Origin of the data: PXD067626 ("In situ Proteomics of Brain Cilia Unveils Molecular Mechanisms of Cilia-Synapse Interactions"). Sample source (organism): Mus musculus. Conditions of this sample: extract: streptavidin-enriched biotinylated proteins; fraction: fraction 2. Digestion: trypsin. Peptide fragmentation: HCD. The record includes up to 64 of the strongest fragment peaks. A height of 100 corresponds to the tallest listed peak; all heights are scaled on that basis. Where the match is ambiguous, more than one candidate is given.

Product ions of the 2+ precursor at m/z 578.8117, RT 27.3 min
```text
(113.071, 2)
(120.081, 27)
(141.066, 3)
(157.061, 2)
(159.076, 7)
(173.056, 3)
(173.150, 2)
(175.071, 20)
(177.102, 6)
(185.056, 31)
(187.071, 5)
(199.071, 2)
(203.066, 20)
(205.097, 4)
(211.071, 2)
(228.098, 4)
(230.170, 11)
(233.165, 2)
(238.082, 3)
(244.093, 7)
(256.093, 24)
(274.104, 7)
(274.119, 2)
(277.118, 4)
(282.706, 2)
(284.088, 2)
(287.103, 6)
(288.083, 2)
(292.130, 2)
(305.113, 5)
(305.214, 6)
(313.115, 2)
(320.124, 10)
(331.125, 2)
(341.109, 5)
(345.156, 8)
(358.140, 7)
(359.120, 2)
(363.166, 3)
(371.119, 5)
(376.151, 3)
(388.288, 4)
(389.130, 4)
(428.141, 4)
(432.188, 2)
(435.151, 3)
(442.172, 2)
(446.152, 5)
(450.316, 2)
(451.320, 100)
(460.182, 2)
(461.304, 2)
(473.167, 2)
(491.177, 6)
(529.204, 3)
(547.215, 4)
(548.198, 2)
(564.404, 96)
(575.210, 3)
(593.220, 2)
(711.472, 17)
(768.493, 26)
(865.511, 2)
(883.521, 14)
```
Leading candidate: DSADGFLK(tmtpro) (prob. 0.99)
Mods: a TMTpro tag on K8
Formula: C45[13C]7H82N10[15N]2O17
Bond coverage: 6 of 7
From protein: Serotransferrin (TF, Q29443)
Position in protein: 320-327
Order not fixed by the main ion series: D1-S2
Annotation:
451.320  y1 +K(tmtpro)
564.404  y2 +L
711.472  y3 +F
768.493  y4 +G
883.521  y5 +D
203.066  b2 +DS
274.104  b3 +A
389.130  b4 +D
446.152  b5 +G
593.220  b6 +F
865.511  y5-H2O
185.056  b2-H2O
256.093  b3-H2O
371.119  b4-H2O
428.141  b5-H2O
575.210  b6-H2O
175.071  a2
141.066  int(SA-H2O)
159.076  int(SA)
173.056  int(DG)
177.102  int(GF-CO)
187.071  int(AD)
205.097  int(GF)
244.093  int(ADG)
320.124  int(DGF)
331.125  int(SADG)
120.081  Imm-F
305.214  intact tag